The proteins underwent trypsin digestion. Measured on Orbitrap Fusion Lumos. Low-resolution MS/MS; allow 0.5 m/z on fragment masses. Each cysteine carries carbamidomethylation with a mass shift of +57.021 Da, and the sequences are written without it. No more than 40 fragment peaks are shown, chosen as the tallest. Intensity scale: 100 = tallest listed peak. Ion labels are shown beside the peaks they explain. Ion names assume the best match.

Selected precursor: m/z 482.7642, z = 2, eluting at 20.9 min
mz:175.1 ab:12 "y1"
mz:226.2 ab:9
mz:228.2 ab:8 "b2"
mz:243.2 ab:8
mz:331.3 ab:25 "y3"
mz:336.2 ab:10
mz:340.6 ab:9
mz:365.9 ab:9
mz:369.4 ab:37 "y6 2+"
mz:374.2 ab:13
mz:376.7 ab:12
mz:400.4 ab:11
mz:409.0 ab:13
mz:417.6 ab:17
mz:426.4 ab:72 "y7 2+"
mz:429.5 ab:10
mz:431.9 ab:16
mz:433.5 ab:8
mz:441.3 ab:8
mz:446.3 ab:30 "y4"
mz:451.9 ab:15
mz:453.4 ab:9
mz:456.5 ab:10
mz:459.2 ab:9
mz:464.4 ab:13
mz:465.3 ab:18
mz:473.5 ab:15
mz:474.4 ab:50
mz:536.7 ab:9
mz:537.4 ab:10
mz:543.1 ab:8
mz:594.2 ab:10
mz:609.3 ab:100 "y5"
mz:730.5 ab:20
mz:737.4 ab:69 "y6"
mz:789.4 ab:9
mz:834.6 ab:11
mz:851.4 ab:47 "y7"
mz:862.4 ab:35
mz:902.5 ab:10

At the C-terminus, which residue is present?
Arginine, symbol R.

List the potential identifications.
- INKYDGVR | high